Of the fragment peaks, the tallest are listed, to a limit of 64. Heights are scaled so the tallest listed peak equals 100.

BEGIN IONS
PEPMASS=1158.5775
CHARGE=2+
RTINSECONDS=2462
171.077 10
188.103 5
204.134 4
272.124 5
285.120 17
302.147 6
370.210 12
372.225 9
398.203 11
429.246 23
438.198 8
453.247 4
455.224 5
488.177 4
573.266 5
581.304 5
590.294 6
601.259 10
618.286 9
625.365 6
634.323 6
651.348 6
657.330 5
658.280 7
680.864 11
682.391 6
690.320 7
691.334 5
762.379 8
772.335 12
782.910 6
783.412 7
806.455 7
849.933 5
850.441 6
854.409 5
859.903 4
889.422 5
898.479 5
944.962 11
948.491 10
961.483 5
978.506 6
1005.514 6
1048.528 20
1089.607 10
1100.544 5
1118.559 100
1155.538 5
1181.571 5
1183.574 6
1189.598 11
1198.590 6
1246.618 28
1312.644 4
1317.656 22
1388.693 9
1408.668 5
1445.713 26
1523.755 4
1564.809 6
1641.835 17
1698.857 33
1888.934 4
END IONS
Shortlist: unknown
Precursor neutral mass: 2315.140 Da

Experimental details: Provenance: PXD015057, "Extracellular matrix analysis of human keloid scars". Species sampled: Homo sapiens. Recorded for this sample: material: dermis (de-epithelialized skin); extract: 4 M guanidine hydrochloride (integral ECM fraction). Proteins were proteolysed with trypsin. The instrument in this experiment was Q Exactive.